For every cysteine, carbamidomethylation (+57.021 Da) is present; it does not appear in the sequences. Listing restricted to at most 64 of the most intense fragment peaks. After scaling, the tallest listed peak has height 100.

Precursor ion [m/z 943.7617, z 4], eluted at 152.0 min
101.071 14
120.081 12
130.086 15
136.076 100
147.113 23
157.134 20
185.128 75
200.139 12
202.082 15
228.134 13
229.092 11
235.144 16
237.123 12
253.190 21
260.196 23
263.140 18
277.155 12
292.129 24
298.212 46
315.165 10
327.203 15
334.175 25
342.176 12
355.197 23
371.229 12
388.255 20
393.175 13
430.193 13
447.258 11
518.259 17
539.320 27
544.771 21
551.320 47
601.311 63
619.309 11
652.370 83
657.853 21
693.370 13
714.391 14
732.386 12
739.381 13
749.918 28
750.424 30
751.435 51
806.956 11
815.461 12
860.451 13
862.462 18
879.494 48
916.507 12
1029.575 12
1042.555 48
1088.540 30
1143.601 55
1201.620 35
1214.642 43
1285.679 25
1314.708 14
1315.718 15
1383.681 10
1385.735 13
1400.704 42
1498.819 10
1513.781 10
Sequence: LAIPSGIYTLQNNLLYVALSNLDAATYQVTYQLK (99%)
Formula: C174H275N41O52 | Calculated monoisotopic mass: 3771.0135 Da | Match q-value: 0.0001 | Organism: Mus musculus | Precursor neutral mass: 3771.018 Da | Order not fixed by the main ion series: L1-A2, P4-G6, I7-Y8, L10-N13, L15-N21
Interpreted peaks:
101.071  Imm-Q
130.086  y1-NH3
136.076  Imm-Y
147.113  y1
157.134  a2
185.128  b2
200.139  NL-CO internal
202.082  SN internal
228.134  NL internal
229.092  NN internal
235.144  YV-CO internal
260.196  y2
263.140  YV internal
277.155  IY internal
292.129  YQ internal
298.212  b3
315.165  LSN internal
334.175  GIY internal
342.176  NNL internal
355.197  IPSG internal
371.229  y3-NH3
388.255  y3
393.175  TYQ internal
430.193  SNLD internal
447.258  LYVA internal
518.259  PSGIY internal
539.320  b6
551.320  y4
619.309  PSGIYT internal
652.370  y5
751.435  y6
815.461  b8
862.462  y7-NH3
879.494  y7
916.507  b9
1042.555  y8
1143.601  y9
1214.642  y10
1285.679  y11
1383.681  y12-NH3
1385.735  b13
1400.704  y12
1498.819  b14
1513.781  y13

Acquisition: Taxonomy: Mus musculus. Sample details: genotype: wild type; material: intestine; extract: integral membrane fraction (carbonate-extracted); time: adult. Protease: trypsin.